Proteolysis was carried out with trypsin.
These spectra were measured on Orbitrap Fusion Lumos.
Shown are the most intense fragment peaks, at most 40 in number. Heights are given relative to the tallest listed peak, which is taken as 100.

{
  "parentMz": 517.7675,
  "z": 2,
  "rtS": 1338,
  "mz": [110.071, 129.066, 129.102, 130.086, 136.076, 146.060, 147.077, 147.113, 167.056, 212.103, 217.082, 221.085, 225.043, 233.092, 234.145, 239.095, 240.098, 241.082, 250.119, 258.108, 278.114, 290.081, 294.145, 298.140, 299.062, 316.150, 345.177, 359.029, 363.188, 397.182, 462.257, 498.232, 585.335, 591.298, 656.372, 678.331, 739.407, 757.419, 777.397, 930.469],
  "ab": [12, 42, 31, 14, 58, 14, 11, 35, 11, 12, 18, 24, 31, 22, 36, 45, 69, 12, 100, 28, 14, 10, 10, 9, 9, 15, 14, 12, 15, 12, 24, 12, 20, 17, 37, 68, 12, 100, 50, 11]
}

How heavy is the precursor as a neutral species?
1033.520 Da, from (m/z − 1.00728) × 2.

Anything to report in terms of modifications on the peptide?
No reportable modification.

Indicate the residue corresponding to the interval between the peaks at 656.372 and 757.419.
The gap is 101.047, which matches threonine (T), residue mass 101.048.

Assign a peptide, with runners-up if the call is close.
NYTASHTLK
Estimated probability: 0.99
Next best: none

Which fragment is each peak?
* 110.07 = H immonium
* 129.10 = y1-H2O+
* 130.09 = y1-NH3+
* 136.08 = Y immonium
* 147.11 = y1+
* 250.12 = a2+
* 278.11 = b2+
* 397.18 = TASH internal
* 585.34 = y5+
* 656.37 = y6+
* 739.41 = y7-H2O+
* 757.42 = y7+

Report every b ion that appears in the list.
b2.

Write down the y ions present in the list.
y1, y5, y6 and y7.